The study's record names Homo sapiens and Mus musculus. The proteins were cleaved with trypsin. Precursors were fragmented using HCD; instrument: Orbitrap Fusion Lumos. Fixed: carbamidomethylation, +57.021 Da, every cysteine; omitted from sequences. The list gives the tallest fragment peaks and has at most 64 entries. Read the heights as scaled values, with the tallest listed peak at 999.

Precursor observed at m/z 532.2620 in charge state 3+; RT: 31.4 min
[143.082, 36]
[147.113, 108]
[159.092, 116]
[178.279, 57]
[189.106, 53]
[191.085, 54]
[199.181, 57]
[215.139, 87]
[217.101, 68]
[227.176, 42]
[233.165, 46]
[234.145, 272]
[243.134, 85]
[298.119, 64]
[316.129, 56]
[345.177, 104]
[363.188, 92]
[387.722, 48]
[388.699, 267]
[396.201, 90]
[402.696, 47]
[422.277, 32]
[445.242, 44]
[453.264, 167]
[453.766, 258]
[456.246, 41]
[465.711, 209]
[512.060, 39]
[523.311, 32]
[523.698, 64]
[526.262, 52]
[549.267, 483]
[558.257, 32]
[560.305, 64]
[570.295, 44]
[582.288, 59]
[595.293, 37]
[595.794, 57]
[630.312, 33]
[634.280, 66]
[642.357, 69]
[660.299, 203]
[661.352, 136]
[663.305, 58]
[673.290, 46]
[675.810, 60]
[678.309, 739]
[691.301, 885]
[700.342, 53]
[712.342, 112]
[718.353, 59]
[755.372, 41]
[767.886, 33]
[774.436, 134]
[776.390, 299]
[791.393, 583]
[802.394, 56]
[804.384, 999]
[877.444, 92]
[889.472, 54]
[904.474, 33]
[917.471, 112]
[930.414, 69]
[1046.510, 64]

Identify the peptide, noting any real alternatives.
- SERSSSGLLEWESK: 0.99

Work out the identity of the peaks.
y1 = 147.113, Imm-W = 159.092, internal-LL-CO = 199.181, internal-LE-CO = 215.139, internal-LL = 227.176, y2 = 234.145, internal-LE = 243.134, internal-EW-H2O = 298.119, internal-EW = 316.129, y3-H2O = 345.177, y3 = 363.188, y6++ = 396.201, b8++ = 402.696, precursor-H2O+++ = 526.262, y4 = 549.267, internal-LEWE = 558.257, b6 = 634.280, y5-H2O = 660.299, a7 = 663.305, b7-H2O = 673.290, y5 = 678.309, b7 = 691.301, a8 = 776.390, y6 = 791.393, b8 = 804.384, a9 = 889.472, y7 = 904.474, b9 = 917.471, b10 = 1046.510

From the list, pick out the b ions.
b6, b7, b8, b9 and b10.

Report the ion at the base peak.
m/z 804.384 corresponds to b8, i.e. the first 8 residues (SERSSSGL), charge 1+.

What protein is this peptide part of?
Heterogeneous nuclear ribonucleoprotein L (HNRNPL, P14866, Homo sapiens), residues 539 to 552.